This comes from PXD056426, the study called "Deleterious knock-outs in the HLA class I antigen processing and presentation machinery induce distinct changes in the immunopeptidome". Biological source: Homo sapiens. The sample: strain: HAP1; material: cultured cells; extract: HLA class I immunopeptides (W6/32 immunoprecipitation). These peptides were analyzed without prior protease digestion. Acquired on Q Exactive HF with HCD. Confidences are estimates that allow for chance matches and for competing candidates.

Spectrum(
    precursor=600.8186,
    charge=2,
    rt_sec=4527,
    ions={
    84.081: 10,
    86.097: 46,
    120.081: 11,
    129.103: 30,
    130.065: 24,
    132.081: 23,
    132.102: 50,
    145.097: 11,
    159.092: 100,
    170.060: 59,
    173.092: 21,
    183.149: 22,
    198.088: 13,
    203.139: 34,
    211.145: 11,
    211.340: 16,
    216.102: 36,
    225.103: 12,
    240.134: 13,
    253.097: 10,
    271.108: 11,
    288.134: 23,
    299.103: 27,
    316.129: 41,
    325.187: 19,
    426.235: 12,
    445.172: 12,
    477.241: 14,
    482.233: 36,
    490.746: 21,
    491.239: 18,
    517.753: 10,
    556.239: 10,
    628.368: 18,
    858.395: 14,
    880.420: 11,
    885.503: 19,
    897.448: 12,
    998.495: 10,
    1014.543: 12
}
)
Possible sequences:
1. WEEKPINTAL (very strong, 99%)
Molecular formula: C55H85N13O17
Monoisotopic mass: 1199.6186 Da
Mass error: +3.3 ppm
Matched intensity: 60%
Bond coverage: 7 of 9
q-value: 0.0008
Species: Homo sapiens
Precursor neutral mass: 1199.623 Da
Residues the ladder does not order: P5-N7
Annotation:
159.092	Imm-W
132.102	y1
86.097	Imm-L/I
316.129	b2
203.139	y2
288.134	a2
183.149	int PI-CO
173.092	int TA
490.746	b8-H2O²⁺
325.187	int PIN
885.503	y8
491.239	b8-NH3²⁺
628.368	y6
445.172	b3
1014.543	y9
426.235	int PINT
897.448	b7
880.420	b7-NH3
145.097	int TA-CO
211.145	int PI
998.495	b8
556.239	b4-NH3
84.081	Imm-K-NH3